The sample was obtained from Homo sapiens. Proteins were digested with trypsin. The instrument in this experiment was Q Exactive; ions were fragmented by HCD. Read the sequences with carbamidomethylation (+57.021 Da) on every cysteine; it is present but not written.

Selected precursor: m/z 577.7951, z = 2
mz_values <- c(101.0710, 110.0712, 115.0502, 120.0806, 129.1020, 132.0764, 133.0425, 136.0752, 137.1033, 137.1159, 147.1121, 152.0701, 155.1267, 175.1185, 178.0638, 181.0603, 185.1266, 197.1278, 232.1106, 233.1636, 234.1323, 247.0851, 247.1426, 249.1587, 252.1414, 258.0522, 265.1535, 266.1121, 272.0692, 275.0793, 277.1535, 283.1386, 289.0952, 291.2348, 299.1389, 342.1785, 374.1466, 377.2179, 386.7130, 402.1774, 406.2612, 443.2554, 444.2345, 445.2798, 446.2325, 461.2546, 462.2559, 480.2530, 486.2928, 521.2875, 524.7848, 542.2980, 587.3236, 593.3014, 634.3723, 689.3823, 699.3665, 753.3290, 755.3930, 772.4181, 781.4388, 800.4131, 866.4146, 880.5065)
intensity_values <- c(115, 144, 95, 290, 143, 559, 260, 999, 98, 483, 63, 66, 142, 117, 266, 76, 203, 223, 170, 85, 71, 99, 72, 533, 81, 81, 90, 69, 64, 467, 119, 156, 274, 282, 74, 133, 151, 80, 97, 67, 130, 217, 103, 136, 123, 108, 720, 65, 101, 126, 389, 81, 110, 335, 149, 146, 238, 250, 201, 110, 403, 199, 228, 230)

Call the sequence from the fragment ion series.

The precursor at m/z 577.7951 with charge 2+ has a neutral mass of 1153.576 Da.

Series: y; read from: C-terminus; start: water plus a proton (19.018):
y1 155.1267: +136.1089 = K(+8.01)
y2 291.2348: +136.1081 = K(+8.01)
y3 406.2612: +115.0264 = D
y4 521.2875: +115.0263 = D
y5 634.3723: +113.0848 = L/I
y6 781.4388: +147.0665 = F
y7 880.5065: +99.0677 = V
Last y ion to whole peptide (MH+): 274.08 = a gap that may be C(+57.02) + N (this step gives no order)

b series from the N-terminal end, starting value H+ (1.007):
b2 275.0793: +274.0720 = a gap that may be C(+57.02) + N (this step gives no order)
b3 374.1466: +99.0673 = V

That gives [274.0720 Da]VFLDDK[+8.0142]K[+8.0142]; these steps do not settle the rest. L = Leu or Ile.

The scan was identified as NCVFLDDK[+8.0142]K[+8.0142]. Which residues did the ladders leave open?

NC[+57.0215] accounts for the 274.0720 gap (calc. 274.074).
Its calculated mass is 1153.577 Da, and the precursor gives 1153.576.

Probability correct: 99%
Peak labels:
ion	m/z
imm F	120.0806
imm C(cam)	133.0425
y1-H2O	137.1159
y1	155.1267
a2	247.0851
y4-H2O²⁺	252.1414
b2-NH3	258.0522
b2	275.0793
y2	291.2348
b3	374.1466
y3	406.2612
int(LDDK[+8.0142])	480.2530
y4	521.2875
y5	634.3723
y6	781.4388
y7	880.5065